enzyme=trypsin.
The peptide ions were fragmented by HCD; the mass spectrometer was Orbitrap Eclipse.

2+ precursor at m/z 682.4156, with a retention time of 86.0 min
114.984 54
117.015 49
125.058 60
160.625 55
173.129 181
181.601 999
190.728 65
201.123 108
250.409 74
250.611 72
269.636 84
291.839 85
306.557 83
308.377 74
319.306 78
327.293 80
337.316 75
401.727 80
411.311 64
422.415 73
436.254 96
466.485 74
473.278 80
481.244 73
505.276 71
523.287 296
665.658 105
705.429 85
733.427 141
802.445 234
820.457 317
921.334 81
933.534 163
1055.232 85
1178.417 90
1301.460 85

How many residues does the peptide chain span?
The peptide is 10 residues long.

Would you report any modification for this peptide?
Yes - a TMTpro tag on the N-terminus.

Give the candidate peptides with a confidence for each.
#1 (tmtpro)-MSPLSIVTVL (near certain, 99%)

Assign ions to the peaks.
b1 = 436.254 | b2-H2O = 505.276 | b2 = 523.287 | a4 = 705.429 | b4 = 733.427 | b5-H2O = 802.445 | b5 = 820.457 | b6 = 933.534